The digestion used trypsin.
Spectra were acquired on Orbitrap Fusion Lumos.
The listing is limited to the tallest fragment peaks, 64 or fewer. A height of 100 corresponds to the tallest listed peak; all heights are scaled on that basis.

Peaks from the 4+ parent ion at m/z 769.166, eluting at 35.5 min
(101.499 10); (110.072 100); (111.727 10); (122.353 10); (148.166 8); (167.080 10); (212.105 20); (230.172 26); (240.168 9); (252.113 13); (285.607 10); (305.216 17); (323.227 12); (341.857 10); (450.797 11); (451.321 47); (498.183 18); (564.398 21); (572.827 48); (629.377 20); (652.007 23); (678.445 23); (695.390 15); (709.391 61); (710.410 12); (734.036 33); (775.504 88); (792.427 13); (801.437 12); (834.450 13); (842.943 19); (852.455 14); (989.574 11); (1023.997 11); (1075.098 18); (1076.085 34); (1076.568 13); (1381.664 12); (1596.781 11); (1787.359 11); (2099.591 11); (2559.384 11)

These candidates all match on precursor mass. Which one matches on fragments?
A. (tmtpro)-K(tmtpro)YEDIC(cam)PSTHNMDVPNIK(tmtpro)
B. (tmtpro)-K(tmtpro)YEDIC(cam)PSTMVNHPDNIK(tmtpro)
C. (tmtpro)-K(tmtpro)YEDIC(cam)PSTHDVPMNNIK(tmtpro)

The answer is A, (tmtpro)-K(tmtpro)YEDIC(cam)PSTHNMDVPNIK(tmtpro).

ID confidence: confident, 99%
Ion assignments: 110.072 is immonium H; 212.105 is int PN; 305.216 is tag ion; 450.797 is b2^2; 451.321 is y1; 498.183 is int HNMD; 564.398 is y2; 572.827 is b4^2; 629.377 is b5^2; 652.007 is b11^3; 678.445 is y3; 709.391 is b6^2; 734.036 is b13^3; 775.504 is y4; 792.427 is b8-18^2; 801.437 is b8^2; 842.943 is b9-18^2